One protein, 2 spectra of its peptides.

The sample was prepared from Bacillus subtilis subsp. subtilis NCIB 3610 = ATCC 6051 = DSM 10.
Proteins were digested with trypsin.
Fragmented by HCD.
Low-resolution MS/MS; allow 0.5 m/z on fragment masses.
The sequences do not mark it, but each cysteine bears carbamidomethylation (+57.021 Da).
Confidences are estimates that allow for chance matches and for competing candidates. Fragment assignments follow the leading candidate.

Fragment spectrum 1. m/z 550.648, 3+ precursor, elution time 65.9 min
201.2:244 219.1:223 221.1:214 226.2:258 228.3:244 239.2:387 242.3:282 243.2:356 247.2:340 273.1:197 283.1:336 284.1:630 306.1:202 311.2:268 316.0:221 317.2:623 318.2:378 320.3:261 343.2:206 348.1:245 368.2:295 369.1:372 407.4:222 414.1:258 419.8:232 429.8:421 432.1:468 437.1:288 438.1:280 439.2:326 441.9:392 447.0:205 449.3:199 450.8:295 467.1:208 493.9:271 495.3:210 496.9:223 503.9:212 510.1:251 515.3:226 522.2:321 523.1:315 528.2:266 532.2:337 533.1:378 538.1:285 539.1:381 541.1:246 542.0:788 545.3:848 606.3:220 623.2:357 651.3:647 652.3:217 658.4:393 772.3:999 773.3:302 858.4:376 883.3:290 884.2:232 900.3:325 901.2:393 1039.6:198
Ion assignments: 273.1 [y5(2+)], 284.1 [b3], 317.2 [y3], 432.1 [y4], 450.8 [y8(2+)], 496.9 [b9(2+)], 528.2 [y5-NH3], 545.3 [y5], 651.3 [b6], 652.3 [b6 iso1], 658.4 [y6], 772.3 [y7], 773.3 [y7 iso1], 1039.6 [y10-NH3]
Possible peptides: {"IAVFYGVQNLLDGLK": 0.99}

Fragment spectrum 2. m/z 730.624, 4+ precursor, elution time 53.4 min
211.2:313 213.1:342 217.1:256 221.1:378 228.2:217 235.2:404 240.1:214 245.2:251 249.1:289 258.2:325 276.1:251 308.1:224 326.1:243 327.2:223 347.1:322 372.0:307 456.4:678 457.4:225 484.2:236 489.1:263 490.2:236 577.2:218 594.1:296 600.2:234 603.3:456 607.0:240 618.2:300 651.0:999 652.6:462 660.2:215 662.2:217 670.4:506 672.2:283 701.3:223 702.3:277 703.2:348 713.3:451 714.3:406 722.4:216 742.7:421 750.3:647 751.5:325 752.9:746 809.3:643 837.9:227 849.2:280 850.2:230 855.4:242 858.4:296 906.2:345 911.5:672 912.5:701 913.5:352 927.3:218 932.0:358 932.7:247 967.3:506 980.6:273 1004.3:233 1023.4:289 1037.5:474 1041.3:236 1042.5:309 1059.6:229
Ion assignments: 217.1 [b2-H2O], 235.2 [b2], 276.1 [y2], 347.1 [y3], 607.0 [y11(2+)], 652.6 [b11(2+)], 670.4 [y6 or b6], 752.9 [y13(2+)], 809.3 [y14(2+)], 927.3 [b8], 1041.3 [b9], 1042.5 [y9]
Possible peptides: {"HPNSFSWANYVLYQGIDEKPLIAEK": 0.99}

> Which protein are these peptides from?
Uncharacterized protein (zpaJ, S5DPU9).

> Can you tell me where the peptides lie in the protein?
IAVFYGVQNLLDGLK (153-167), HPNSFSWANYVLYQGIDEKPLIAEK (170-194).

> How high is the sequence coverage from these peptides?
15%, that is 40 of 272 residues.